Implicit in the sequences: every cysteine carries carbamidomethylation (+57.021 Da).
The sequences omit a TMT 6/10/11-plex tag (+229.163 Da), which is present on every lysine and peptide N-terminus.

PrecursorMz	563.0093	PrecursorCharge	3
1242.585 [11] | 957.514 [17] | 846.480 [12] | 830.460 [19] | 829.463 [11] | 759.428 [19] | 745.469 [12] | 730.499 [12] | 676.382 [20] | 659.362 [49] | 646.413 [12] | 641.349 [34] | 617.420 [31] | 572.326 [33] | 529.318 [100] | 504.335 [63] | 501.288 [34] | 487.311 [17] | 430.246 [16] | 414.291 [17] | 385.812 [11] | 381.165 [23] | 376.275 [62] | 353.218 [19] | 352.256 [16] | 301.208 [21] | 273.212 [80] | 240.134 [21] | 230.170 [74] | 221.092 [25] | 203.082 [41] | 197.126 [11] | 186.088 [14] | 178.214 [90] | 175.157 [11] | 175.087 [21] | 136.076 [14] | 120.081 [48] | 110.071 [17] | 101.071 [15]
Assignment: EAAASLGQILQK
Assignment confidence: near certain, 98%
Chemical formula: C69[13C]8H133N17[15N]2O22 | Theoretical neutral mass: 1686.0082 Da | Precursor mass error: -1.2 ppm | Bond coverage: 9 of 11 | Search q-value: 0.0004
Annotation:
  101.071 imm Q
  230.170 cleaved tag
  376.275 y1
  430.246 b2
  487.311 y2-NH3
  501.288 b3
  504.335 y2
  572.326 b4
  617.420 y3
  641.349 b5-H2O
  659.362 b5
  730.499 y4
  829.463 b7
  957.514 b8

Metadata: The material is from Mus musculus. Sample details: run type: fraction series; material: tibialis anterior muscle. The digesting enzyme was trypsin. The fragmentation method was HCD, and the measurements were made on LTQ Orbitrap Elite.